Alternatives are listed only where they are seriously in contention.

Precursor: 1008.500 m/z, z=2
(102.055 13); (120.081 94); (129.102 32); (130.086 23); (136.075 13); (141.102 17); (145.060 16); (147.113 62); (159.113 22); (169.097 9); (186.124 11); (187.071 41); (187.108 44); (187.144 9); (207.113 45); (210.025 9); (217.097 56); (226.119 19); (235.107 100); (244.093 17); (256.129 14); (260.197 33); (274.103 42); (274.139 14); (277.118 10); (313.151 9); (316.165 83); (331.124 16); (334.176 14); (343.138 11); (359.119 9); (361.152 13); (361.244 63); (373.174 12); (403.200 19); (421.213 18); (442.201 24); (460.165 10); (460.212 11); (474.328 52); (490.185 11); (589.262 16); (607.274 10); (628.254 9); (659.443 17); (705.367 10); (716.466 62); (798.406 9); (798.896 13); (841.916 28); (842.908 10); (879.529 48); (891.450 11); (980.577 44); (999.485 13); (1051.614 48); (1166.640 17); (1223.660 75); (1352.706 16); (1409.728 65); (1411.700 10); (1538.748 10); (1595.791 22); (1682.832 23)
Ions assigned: {"b2": 235.11, "immonium F": 120.08, "b3-18": 316.17, "y11": 1223.66, "y13": 1409.73, "y3": 361.24, "y1": 147.11, "y6": 716.47, "b2-18": 217.10, "y4": 474.33, "y9": 1051.61, "y7": 879.53, "a2": 207.11, "y8": 980.58, "int SV": 187.11, "int SGE": 274.10, "int GE": 187.07, "y2": 260.20, "y1-18": 129.10, "y16^2": 841.92, "y1-17": 130.09, "y16": 1682.83, "int SV-28": 159.11, "y15": 1595.79, "b4-18": 403.20, "y5": 659.44, "y10": 1166.64, "int GEG": 244.09, "y12": 1352.71, "int SG": 145.06, "int SGEG": 331.12, "b6-18": 589.26, "int SVS": 274.14, "b3": 334.18, "int SVS-18": 256.13, "immonium Y": 136.08, "immonium E": 102.06, "p-18^2": 999.49, "int VSGE": 373.17, "y17^2": 891.45, "y13^2": 705.37, "b6": 607.27, "y15^2": 798.41, "int GEGD": 359.12, "int SV-18": 169.10}
Sequence: FSVSGEGEGDATYGK[Carbamidomethyl]LTLK - highly likely
Modified residues: carbamidomethylation on K15 | Molecular formula: C88H138N22O32 | Calculated monoisotopic mass: 2014.9848 Da | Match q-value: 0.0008 | Protein's organism: Aequorea victoria | Precursor neutral mass: 2014.985 Da | Residues whose order the peaks leave open: F1-S2, G5-E6

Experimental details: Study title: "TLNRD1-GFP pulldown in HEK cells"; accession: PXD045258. Origin (species): Homo sapiens. The digest was prepared with trypsin. The instrument was Orbitrap Fusion Lumos, and the fragmentation method was HCD.